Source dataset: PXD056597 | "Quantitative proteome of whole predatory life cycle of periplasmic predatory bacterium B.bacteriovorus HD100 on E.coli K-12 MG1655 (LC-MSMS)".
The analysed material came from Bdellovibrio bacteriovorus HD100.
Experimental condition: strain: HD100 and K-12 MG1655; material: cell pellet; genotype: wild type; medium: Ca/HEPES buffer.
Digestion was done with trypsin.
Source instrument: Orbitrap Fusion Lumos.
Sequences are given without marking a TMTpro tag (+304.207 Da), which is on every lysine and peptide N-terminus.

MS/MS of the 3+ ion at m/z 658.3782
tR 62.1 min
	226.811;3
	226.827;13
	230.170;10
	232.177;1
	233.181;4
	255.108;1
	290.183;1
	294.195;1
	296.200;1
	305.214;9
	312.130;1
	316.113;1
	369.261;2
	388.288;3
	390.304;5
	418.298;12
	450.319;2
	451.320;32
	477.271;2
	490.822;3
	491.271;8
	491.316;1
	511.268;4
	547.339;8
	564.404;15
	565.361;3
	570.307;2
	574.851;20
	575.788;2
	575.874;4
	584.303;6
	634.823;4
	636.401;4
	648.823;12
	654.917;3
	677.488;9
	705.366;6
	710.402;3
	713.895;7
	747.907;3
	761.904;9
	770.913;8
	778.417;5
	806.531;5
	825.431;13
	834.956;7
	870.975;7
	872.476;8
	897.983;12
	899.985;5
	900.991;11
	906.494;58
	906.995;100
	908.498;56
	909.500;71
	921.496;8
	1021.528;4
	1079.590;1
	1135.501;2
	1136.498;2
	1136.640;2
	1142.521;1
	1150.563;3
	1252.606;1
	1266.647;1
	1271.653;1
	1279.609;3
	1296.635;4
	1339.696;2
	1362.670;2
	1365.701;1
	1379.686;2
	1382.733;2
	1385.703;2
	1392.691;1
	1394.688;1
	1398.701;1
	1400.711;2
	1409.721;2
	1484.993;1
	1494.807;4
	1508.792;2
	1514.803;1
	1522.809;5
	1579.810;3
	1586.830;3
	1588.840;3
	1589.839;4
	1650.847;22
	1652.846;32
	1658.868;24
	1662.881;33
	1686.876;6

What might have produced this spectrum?
IEYDRGEELIK (99%)

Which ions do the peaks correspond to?
y1 = 451.32; y2 = 564.40; y3 = 677.49; y4 = 806.53; y7++ = 574.85; y9++ = 713.90; y10++ = 778.42; b1 = 418.30; b2 = 547.34; b3 = 710.40; b4 = 825.43; b5++ = 491.27; b7++ = 584.30; b8 = 1296.64; b8++ = 648.82; b9 = 1409.72; b9++ = 705.37; b10 = 1522.81; b10++ = 761.90; b6-NH3 = 1021.53; b6-NH3++ = 511.27; b7-NH3 = 1150.56; b7-NH3++ = 575.79; b8-NH3 = 1279.61; b9-NH3 = 1392.69; a1 = 390.30; a10 = 1494.81; int GEE = 316.11; whole tag = 305.21

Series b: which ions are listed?
b1, b2, b3, b4, b5, b7, b8, b9 and b10.

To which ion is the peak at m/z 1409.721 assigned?
At m/z 1409.721: b9, corresponding to the first 9 residues (IEYDRGEEL), charge 1+.